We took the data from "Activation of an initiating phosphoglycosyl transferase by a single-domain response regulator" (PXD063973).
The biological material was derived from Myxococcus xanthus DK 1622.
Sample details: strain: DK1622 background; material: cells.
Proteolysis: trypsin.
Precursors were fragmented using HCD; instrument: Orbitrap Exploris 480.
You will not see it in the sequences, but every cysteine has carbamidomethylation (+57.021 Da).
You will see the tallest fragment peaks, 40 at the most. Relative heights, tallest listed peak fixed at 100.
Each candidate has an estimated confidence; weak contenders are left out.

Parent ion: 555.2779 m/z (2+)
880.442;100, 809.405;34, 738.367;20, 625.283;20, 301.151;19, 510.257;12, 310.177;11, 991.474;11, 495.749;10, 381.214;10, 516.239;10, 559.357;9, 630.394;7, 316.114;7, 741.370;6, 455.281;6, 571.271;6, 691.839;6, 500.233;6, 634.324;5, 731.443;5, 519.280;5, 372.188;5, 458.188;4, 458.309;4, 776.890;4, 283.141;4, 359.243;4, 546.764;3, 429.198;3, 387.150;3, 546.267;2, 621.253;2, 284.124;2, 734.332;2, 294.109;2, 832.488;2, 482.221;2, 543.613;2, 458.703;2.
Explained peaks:
283.141 → b(3)-H2O
284.124 → b(3)-NH3
301.151 → b(3)
310.177 → y(2)
316.114 → DEA internal
372.188 → b(4)
381.214 → y(3)
429.198 → AIDE internal
495.749 → y(9)-H2O(2+)
510.257 → y(4)
546.267 → p-H2O(2+)
546.764 → p-NH3(2+)
625.283 → y(5)
738.367 → y(6)
809.405 → y(7)
880.442 → y(8)
991.474 → y(9)-NH3
ID: TQAAIDEAYK (prob. 99%)
Elemental formula: C48H76N12O18
Theoretical neutral mass: 1108.5401 Da
Intensity explained: 73%
Cleavages seen: 7 of 9
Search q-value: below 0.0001
Species: Myxococcus xanthus
Neutral mass: 1108.541 Da
Further peaks fit a co-eluting peptide: TSDKAGDGTTTATVLAR, 3+, precursor 555.62. Ions: y(3) 359.243, y(4) 458.309, y(5) 559.357, y(6) 630.394, y(7) 731.443, y(8) 832.488